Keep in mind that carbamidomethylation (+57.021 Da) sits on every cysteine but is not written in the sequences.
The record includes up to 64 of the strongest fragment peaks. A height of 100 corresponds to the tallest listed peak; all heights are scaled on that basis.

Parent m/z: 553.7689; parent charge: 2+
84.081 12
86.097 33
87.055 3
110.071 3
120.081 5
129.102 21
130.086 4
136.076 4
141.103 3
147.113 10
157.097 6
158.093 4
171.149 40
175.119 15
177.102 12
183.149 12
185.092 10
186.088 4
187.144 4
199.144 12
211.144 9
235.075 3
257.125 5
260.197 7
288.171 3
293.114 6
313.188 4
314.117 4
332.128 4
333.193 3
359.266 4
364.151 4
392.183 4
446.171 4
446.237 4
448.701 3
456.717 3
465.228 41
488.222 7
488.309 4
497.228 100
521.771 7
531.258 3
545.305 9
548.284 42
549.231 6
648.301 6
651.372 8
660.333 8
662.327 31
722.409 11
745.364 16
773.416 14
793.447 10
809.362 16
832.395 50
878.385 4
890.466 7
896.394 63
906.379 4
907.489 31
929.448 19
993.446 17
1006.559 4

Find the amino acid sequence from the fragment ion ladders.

At charge 2+, a precursor m/z of 553.7689 gives a neutral mass of 1105.523 Da.

y ladder, starting at 19.018 for water plus a proton, read from the C-terminus:
y1 175.119: +156.101 = R
y(n) 548.284: +373.165 = an unassigned stretch
y(n) 662.327: +114.043 = N
y(n) 809.362: +147.035 = M(+15.99)
y(n) 896.394: +87.032 = S
y(n) 993.446: +97.052 = P
Remainder from the last y ion to MH+: 113.08 = L/I

Together the steps give LPSM[+15.9949]N[gap 373.165]R, with each open stretch written as its mass. Read L as L or I.

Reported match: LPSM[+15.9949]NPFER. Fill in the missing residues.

PFE weighs 373.164, for the gap of 373.165.
The whole peptide comes to 1105.523 Da, against 1105.523 measured.

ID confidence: 99%
Fragment assignments:
* 86.097 = imm. L/I
* 87.055 = imm. N
* 120.081 = imm. F
* 157.097 = internal-PS-CO
* 158.093 = y_1-NH3+
* 175.119 = y_1+
* 183.149 = a_2+
* 185.092 = internal-PS
* 211.144 = b_2+
* 235.075 = internal-SM[+15.9949]
* 314.117 = internal-PSM[+15.9949]-H2O
* 332.128 = internal-PSM[+15.9949]
* 446.171 = internal-PSM[+15.9949]N
* 448.701 = y_7++
* 465.228 = y_8-CH4SO++
* 488.222 = y_8-H2O++
* 497.228 = y_8++
* 521.771 = prec-CH4SO++
* 531.258 = y_4-NH3+
* 548.284 = y_4+
* 662.327 = y_5+
* 745.364 = y_6-CH4SO+
* 809.362 = y_6+
* 832.395 = y_7-CH4SO+
* 878.385 = y_7-H2O+
* 896.394 = y_7+
* 929.448 = y_8-CH4SO+
* 993.446 = y_8+